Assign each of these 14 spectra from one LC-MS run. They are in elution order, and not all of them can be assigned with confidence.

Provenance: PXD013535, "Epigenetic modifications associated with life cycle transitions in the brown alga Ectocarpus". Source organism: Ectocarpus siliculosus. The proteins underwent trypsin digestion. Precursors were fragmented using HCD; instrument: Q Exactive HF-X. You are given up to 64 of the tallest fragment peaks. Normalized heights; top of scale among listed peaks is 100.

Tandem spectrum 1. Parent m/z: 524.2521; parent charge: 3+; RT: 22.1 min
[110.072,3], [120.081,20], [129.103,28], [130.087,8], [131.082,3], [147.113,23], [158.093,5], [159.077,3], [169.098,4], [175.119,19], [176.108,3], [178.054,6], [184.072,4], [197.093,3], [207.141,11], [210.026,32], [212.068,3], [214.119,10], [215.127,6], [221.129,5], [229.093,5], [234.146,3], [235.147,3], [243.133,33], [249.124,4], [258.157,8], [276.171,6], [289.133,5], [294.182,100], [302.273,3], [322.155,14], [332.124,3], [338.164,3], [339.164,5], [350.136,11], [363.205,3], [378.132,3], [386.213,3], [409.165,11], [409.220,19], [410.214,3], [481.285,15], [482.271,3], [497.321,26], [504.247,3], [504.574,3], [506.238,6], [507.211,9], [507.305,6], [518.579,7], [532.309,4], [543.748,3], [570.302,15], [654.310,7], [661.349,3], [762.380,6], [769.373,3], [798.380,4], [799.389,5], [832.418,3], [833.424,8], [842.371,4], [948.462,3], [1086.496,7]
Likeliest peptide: GRRDPFGMGGGGHGGR - very likely, 90%
Error: +0.9 ppm
Assignments: b4++ 243.133; Imm-F 120.081; y1 175.119; prec-NH3+++ 518.579; y8 654.310; y12 1086.496; y1-NH3 158.093; y10 842.371; y12++ 543.748; b7-NH3 769.373; Imm-H 110.072

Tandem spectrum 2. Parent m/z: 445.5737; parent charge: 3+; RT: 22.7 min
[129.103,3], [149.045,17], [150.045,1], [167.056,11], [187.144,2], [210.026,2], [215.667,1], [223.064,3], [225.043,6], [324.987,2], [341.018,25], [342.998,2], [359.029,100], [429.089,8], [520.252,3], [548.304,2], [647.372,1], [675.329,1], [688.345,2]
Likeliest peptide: RFTDPAVASDKK - very likely, 90%
Error: +0.2 ppm
Assignments: y1-H2O 129.103; b4 520.252; b6 688.345; y5 548.304; y6 647.372

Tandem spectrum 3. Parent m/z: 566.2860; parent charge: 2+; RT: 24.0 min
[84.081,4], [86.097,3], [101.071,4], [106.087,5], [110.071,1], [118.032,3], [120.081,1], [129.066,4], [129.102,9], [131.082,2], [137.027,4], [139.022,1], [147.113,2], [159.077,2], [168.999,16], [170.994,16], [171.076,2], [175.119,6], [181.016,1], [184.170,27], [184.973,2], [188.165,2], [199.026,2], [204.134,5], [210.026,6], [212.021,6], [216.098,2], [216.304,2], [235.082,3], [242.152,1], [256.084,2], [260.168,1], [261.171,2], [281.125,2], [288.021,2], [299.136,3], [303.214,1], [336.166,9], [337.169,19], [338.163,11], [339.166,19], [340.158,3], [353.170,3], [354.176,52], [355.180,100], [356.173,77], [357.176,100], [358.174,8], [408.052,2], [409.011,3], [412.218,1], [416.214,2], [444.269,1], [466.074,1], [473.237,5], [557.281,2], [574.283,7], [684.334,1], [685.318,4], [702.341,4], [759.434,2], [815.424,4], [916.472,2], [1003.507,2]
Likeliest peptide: GASTLQTGPDGK - very likely, 90%
Error: +0.6 ppm
Assignments: y1-H2O 129.102; y6 574.283; y2 204.134; y5 473.237; y7 702.341; a2 101.071; b2 129.066; y7-NH3 685.318; y8 815.424; Imm-K-NH3 84.081; Imm-L/I 86.097; b4-H2O 299.136; y1 147.113; y9 916.472; y10 1003.507; y4 416.214; prec-H2O++ 557.281; b3 216.098; b5-H2O 412.218; y7-H2O 684.334

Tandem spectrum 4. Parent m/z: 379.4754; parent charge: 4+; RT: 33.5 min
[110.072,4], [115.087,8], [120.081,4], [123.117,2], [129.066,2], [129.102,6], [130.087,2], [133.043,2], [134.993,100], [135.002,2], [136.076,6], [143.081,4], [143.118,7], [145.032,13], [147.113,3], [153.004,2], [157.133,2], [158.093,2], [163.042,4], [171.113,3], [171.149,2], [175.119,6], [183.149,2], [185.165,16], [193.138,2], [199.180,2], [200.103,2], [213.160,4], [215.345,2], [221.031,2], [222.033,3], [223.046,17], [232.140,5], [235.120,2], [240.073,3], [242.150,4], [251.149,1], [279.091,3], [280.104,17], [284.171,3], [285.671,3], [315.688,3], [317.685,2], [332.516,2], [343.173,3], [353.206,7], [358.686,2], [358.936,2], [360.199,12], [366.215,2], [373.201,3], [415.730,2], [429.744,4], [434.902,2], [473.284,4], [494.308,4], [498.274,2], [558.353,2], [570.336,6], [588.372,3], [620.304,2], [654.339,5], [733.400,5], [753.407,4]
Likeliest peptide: VIPHKDAIAPLQGR - very likely, 90%
Error: -0.3 ppm
Assignments: a2 185.165; y3 360.199; y1 175.119; y5 570.336; y2 232.140; Imm-H 110.072; y4 473.284; b2 213.160; y5++ 285.671; y3-NH3 343.173; y1-NH3 158.093

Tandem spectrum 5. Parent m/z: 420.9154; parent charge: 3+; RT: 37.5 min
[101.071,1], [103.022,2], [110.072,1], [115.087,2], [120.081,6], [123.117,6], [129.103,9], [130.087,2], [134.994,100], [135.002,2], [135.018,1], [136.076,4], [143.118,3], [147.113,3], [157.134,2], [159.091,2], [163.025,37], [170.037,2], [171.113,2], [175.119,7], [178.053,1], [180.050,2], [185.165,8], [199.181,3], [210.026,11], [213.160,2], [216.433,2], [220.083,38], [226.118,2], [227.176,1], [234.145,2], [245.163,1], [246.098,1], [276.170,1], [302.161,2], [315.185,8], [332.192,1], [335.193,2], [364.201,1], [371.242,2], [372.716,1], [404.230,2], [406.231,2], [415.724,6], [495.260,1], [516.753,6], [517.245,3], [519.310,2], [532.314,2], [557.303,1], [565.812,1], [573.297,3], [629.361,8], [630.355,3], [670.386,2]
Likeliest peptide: FKQIPQLATSK - very likely, 90%
Error: +0.5 ppm
Assignments: y1-H2O 129.103; y6-H2O++ 315.185; y6-H2O 629.361; Imm-F 120.081; y1 147.113; b3 404.230; y4 406.231; y5 519.310; y3 335.193; y1-NH3 130.087; y2 234.145; Imm-Q 101.071; y7-NH3++ 364.201; y7++ 372.716; b2 276.170

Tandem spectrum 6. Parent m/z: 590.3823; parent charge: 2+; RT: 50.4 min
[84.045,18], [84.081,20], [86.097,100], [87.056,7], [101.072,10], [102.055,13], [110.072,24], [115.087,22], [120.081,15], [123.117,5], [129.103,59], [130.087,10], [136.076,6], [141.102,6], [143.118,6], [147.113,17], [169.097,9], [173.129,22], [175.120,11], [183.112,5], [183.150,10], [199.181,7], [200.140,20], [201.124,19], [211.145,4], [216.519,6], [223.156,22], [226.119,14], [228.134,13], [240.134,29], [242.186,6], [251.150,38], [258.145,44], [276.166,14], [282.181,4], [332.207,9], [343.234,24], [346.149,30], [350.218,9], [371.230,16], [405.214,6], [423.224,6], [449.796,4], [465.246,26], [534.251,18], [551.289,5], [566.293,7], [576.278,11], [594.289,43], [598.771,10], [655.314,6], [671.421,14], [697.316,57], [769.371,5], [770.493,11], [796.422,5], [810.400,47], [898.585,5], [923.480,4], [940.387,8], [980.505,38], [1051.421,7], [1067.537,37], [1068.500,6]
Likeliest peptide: APLKVGIIGVGR - very likely, 90%
Error: +0.1 ppm
Assignments: Imm-L/I 86.097; Imm-K-NH3 84.081; y7 671.421; y1 175.120; y8 770.493; b2 169.097; a2 141.102; y9 898.585; b3 282.181; y9++ 449.796
Looks chimeric with: ISGLIYEETR (2+, m/z 590.81): b2 201.124; b3 258.145; y2 276.166; b4 371.230; y4 534.251; y5 697.316; y6 810.400; y7 923.480; y8 980.505; y9 1067.537

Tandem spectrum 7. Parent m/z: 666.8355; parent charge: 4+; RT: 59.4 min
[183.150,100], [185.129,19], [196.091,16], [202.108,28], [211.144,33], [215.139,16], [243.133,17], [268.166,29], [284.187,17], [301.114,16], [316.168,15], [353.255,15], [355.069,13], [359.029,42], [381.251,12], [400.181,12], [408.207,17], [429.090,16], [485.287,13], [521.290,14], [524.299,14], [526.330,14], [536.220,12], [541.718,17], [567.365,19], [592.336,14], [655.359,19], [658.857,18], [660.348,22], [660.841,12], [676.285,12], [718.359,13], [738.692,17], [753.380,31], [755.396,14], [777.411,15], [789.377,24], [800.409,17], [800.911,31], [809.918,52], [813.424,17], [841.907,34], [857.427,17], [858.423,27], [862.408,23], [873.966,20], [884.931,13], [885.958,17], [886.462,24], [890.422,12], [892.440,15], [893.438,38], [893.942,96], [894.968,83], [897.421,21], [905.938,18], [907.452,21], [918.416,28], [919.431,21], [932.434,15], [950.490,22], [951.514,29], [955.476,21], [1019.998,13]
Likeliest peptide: VGDQLLEVQGENVKGIDFDEGM[+15.9949]KK - toss-up, 60%
Assignments: y15++ 841.907; y16-NH3++ 897.421; y17++ 955.476; y16++ 905.938; b7 755.396; y18++ 1019.998; b4 400.181

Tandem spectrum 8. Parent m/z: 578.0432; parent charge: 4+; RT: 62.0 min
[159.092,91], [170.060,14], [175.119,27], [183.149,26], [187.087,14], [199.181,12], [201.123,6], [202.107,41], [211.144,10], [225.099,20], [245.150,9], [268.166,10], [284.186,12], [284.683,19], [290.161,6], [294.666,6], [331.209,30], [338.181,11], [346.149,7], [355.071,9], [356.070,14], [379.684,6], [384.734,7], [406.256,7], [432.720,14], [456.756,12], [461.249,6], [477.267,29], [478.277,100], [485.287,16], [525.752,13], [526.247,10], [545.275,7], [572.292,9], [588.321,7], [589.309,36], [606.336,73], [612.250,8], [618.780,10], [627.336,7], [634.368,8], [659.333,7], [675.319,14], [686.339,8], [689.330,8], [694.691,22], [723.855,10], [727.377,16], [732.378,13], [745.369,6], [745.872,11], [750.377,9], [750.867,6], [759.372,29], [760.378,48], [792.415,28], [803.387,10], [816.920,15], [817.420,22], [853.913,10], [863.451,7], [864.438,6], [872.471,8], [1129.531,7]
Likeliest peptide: HSLPHM[+15.9949]LKEVEEAWQFGVR - near certain, 99%
Error: +0.6 ppm
Assignments: y4 478.277; Imm-W 159.092; y5 606.336; y5-NH3 589.309; y3 331.209; b13++ 759.372; y6 792.415; y1 175.119; int LP-CO 183.149; b2 225.099; y11++ 675.319; b3 338.181; int LP 211.144; b12++ 723.855; b13-H2O++ 750.377; b5 572.292; b11++ 659.333; y7 863.451; b9++ 545.275; int SL 201.123; y4-NH3 461.249; b13-NH3++ 750.867

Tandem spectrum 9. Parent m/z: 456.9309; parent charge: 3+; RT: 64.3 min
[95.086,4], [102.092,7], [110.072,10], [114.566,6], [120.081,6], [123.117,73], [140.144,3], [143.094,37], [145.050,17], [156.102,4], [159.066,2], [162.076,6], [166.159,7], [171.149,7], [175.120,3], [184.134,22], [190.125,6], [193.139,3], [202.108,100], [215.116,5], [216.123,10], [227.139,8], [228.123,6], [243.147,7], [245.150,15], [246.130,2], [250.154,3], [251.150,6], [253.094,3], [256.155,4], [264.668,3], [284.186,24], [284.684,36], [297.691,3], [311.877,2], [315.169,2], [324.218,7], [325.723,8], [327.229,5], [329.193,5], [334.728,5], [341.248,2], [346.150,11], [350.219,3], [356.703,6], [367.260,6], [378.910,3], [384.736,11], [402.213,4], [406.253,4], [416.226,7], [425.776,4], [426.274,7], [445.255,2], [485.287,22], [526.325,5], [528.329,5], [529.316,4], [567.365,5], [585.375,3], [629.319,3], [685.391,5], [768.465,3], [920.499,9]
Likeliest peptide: VVLHPFFLSPGR - very likely, 90%
Error: -0.4 ppm
Assignments: Imm-H 110.072; y8 920.499; y4 416.226; a2 171.149; Imm-F 120.081; b5-H2O 528.329; y2-NH3 215.116; y3 329.193; y5-H2O++ 256.155; y1 175.120; b5-H2O++ 264.668

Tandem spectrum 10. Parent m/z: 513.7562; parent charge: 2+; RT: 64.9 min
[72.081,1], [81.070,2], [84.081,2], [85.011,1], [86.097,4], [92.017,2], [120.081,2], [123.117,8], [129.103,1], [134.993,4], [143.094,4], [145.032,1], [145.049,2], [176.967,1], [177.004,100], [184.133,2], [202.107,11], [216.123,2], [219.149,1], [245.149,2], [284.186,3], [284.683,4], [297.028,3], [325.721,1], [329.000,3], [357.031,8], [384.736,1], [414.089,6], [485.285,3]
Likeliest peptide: VFWENFGK - toss-up, 60%
Assignments: Imm-K-NH3 84.081; Imm-F 120.081; y1-H2O 129.103; Imm-V 72.081; a2 219.149

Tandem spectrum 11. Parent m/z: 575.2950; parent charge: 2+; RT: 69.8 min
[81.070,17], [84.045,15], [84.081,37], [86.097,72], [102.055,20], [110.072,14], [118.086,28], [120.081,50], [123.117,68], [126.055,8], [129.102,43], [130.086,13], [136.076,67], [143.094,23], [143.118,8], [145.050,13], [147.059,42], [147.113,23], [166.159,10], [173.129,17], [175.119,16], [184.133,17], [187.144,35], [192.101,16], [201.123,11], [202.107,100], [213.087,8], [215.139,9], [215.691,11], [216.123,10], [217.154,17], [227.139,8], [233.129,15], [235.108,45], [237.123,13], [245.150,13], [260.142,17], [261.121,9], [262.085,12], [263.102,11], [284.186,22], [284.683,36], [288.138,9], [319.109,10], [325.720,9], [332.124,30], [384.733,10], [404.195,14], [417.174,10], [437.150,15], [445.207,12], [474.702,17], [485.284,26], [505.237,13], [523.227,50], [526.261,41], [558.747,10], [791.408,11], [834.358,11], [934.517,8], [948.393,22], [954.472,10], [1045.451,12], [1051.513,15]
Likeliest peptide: SIGNIM[+15.9949]SDVVV - very likely, 90%
Error: +0.6 ppm
Assignments: Imm-L/I 86.097; y1 118.086; a2 173.129; y2 217.154; b2 201.123; b8 834.358

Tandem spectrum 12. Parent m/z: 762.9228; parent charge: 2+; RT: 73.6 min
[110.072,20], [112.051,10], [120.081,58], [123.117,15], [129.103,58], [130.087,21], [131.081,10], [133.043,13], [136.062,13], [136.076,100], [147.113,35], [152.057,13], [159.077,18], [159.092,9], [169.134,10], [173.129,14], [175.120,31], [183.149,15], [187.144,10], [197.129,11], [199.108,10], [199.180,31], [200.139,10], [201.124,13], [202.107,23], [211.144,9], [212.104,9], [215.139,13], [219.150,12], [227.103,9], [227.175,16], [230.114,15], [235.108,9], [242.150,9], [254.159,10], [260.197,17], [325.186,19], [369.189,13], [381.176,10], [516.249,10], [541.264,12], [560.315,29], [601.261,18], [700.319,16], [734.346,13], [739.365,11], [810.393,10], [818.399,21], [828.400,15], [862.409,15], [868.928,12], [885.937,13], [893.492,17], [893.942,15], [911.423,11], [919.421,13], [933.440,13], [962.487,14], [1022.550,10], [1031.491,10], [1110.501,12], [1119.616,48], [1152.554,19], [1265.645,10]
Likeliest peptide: DRDVDVPNLGALLK - very likely, 90%
Error: +0.2 ppm
Assignments: y1-H2O 129.103; y1 147.113; y1-NH3 130.087; b11 1152.554; b5 601.261; y2 260.197; b6 700.319; b10++ 541.264; b8 911.423; b12 1265.645

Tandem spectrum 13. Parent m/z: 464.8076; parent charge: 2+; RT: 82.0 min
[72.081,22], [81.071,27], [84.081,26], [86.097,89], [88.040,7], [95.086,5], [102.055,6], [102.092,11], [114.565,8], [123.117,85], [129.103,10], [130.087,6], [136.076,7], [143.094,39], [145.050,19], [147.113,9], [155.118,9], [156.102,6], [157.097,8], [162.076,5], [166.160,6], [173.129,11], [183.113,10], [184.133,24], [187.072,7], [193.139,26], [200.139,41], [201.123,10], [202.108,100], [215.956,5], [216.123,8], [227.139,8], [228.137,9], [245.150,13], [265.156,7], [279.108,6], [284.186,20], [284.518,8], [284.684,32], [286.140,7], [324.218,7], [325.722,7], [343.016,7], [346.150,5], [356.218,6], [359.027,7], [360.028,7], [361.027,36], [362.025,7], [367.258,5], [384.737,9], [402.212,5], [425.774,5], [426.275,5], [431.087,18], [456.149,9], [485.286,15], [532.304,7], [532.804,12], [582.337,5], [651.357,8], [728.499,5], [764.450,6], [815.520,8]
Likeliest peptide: ISLIELLK - very likely, 90%
Error: +0.2 ppm
Assignments: Imm-L/I 86.097; Imm-K-NH3 84.081; a2 173.129; b2-H2O 183.113; y1-H2O 129.103; b2 201.123; y1 147.113; y7 815.520; Imm-E 102.055; y1-NH3 130.087; y6 728.499

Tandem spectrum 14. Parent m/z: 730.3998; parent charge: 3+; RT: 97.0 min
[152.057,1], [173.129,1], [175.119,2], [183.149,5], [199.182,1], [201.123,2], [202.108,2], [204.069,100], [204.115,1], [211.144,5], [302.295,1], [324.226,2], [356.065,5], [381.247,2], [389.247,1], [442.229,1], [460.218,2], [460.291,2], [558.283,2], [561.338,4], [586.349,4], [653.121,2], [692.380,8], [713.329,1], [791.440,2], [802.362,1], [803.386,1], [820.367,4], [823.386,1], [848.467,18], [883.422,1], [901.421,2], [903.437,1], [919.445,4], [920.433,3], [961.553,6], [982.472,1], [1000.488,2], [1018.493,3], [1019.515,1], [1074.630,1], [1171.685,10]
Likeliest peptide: VTATSTSGDVVPLLGVMTATLR - near certain, 99%
Error: +0.1 ppm
Assignments: y8 848.467; y11 1171.685; y6 692.380; y9 961.553; y5 561.338; y11++ 586.349; b10 919.445; b9 820.367; b11 1018.493; y1 175.119; y7 791.440; b11-H2O 1000.488; y4 460.291; b10-H2O 901.421; int PLLG 381.247; b2 201.123; int PLL 324.226; y3 389.247; b5-H2O 442.229; a2 173.129; y10 1074.630; b9-H2O 802.362